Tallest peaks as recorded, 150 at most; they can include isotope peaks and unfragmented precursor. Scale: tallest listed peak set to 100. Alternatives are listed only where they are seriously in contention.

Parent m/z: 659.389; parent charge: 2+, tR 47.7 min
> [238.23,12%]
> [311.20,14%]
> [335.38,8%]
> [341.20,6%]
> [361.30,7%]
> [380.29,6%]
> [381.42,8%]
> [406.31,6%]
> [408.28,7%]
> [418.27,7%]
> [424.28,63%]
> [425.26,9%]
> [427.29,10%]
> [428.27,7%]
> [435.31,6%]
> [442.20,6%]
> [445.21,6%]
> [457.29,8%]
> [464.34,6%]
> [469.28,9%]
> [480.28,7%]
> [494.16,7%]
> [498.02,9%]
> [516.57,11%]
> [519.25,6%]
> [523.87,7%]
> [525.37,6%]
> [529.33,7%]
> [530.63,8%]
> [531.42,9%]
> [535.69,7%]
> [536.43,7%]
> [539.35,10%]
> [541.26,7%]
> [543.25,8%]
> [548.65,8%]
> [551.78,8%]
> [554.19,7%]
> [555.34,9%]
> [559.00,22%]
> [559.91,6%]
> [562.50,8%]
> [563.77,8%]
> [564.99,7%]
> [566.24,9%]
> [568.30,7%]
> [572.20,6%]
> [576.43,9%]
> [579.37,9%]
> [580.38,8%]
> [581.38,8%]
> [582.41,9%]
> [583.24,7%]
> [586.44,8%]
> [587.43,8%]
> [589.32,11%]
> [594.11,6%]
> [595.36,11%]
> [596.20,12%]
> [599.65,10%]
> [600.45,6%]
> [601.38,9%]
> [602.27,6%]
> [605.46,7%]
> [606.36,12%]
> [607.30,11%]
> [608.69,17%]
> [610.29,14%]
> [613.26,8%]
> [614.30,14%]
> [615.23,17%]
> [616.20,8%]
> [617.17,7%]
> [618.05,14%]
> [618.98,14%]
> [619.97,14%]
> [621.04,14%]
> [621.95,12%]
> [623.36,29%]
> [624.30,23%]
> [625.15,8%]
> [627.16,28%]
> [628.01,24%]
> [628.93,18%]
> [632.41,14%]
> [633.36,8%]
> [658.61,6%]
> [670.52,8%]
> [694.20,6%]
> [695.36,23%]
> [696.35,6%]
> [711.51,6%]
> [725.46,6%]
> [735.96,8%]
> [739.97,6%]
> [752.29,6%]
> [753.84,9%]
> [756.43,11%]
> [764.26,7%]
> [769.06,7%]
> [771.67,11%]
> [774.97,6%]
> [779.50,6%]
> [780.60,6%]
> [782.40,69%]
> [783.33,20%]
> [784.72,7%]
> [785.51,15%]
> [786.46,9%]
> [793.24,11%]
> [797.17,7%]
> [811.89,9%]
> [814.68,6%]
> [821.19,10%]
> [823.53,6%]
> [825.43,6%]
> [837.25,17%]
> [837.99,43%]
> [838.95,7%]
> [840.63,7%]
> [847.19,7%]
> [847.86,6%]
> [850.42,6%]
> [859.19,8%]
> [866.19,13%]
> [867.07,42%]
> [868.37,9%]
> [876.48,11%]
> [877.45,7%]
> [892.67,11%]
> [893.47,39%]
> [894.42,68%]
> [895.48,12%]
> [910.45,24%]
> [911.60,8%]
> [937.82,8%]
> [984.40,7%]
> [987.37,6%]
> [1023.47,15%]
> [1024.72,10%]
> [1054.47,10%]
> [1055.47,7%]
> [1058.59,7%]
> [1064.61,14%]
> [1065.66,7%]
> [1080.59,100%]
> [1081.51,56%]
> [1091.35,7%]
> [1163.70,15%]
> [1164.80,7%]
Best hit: TK(+8)GLQSGVDIGVK(+8), 99%
Theoretical neutral mass: 1316.7635 Da
Bond coverage: 10 of 12
Protein's organism: Homo sapiens
Measured neutral mass: 1316.763 Da
Order taken from the database: T1-K2, G7-V8
Explained peaks: 238.23 = b2, 311.20 = y3, 380.29 = a4, 408.28 = b4, 424.28 = y4, 425.26 = y4 isotope, 519.25 = b5-NH3, 536.43 = b5, 539.35 = y5, 623.36 = b6, 695.36 = y7, 696.35 = y7 isotope, 779.50 = b8, 782.40 = y8, 783.33 = y8 isotope, 876.48 = b9-H2O, 893.47 = y9-NH3, 894.42 = b9, 895.48 = b9 isotope, 910.45 = y9, 911.60 = y9 isotope, 1023.47 = y10, 1064.61 = b11, 1065.66 = b11 isotope, 1080.59 = y11, 1081.51 = y11 isotope, 1163.70 = b12, 1164.80 = b12 isotope

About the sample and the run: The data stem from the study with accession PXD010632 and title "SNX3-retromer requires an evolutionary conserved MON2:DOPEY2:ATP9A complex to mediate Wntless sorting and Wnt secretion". The sample material stems from Homo sapiens. The protein sample was treated with trypsin for digestion. Instrument: LTQ Orbitrap Velos; fragmentation: CID. Fragment m/z values are accurate only to about 0.5.